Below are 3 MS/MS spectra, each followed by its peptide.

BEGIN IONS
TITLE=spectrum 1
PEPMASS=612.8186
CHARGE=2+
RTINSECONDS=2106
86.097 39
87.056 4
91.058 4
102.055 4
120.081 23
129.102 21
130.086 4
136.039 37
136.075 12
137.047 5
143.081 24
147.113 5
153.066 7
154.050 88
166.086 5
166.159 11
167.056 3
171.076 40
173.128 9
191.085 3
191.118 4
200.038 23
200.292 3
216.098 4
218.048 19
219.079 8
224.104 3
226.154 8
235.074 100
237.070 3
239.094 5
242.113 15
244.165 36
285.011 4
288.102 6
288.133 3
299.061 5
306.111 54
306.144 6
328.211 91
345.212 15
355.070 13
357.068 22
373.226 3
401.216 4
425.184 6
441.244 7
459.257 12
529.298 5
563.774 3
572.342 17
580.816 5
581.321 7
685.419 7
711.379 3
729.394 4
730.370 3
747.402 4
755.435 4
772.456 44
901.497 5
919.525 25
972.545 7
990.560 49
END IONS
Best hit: SM(+15.99)AFSILNTPK [99%]
Chemical formula: C54H89N13O17S
Ions assigned: {"86.097": "imm L/I", "87.056": "imm N", "120.081": "imm F", "129.102": "y1-18", "130.086": "y1-17", "147.113": "y1", "171.076": "b2-64", "191.085": "int. M(+15.99)A-28", "216.098": "int. NT", "219.079": "int. M(+15.99)A", "226.154": "y2-18", "235.074": "b2", "242.113": "b3-64", "244.165": "y2", "288.102": "b3-18", "288.133": "int. AFS-18", "306.111": "b3", "306.144": "int. AFS", "345.212": "y3", "441.244": "y4-18", "459.257": "y4", "572.342": "y5", "580.816": "precursor-64^2", "581.321": "precursor-64^2 13C", "685.419": "y6", "755.435": "y7-17", "772.456": "y7", "919.525": "y8", "972.545": "y9-18", "990.560": "y9"}

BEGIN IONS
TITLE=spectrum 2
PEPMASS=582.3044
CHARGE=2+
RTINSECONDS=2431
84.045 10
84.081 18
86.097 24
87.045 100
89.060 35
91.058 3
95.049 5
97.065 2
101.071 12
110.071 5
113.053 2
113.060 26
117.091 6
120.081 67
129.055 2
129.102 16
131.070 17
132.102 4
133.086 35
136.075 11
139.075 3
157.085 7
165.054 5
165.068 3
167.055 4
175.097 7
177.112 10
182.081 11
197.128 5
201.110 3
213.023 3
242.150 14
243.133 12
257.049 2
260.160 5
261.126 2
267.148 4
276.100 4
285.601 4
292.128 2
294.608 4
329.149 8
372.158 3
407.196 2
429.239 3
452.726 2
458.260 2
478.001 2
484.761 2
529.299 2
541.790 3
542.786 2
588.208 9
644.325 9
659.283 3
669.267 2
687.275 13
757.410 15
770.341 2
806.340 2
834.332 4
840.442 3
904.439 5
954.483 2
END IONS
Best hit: KSLEADLM(+15.99)QL [90%]
Chemical formula: C49H86N12O18S
Ions assigned: {"84.045": "imm E-18", "84.081": "imm K-17", "86.097": "imm L/I", "101.071": "imm Q", "132.102": "y1", "242.150": "y2-18", "243.133": "y2-17", "260.160": "y2", "407.196": "y3", "452.726": "b8^2", "458.260": "b4", "529.299": "b5", "644.325": "b6", "757.410": "b7", "840.442": "b8-64", "904.439": "b8"}

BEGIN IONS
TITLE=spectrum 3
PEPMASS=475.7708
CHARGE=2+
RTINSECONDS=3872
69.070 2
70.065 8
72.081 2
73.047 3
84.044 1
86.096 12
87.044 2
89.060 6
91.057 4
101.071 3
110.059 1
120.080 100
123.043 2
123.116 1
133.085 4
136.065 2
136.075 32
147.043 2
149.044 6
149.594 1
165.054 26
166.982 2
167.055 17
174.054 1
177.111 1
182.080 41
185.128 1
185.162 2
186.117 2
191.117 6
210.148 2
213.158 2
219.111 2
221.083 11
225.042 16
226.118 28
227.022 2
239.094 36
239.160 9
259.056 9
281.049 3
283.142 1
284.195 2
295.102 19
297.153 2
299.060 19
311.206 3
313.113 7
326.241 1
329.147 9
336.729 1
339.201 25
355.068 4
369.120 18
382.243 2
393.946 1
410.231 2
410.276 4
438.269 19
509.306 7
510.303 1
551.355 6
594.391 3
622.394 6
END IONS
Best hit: PQIVIAFY [90%]
Chemical formula: C48H71N9O11
Ions assigned: {"70.065": "imm P", "72.081": "imm V", "84.044": "imm Q-17", "86.096": "imm L/I", "101.071": "imm Q", "120.080": "imm F", "136.075": "imm Y", "182.080": "y1", "185.128": "int. IA", "185.162": "int. IV-28", "191.117": "int. AF-28", "213.158": "int. IV", "219.111": "int. AF", "226.118": "b2", "284.195": "int. VIA", "311.206": "a3", "326.241": "int. IVI", "329.147": "y2", "339.201": "b3", "410.276": "a4", "438.269": "b4", "551.355": "b5", "594.391": "a6", "622.394": "b6"}

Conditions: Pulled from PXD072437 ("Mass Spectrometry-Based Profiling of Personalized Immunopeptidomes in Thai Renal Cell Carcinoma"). Organism(s): Homo sapiens. The peptides under study were measured in the absence of a protease digestion step. Note that the instrument was Q Exactive HF.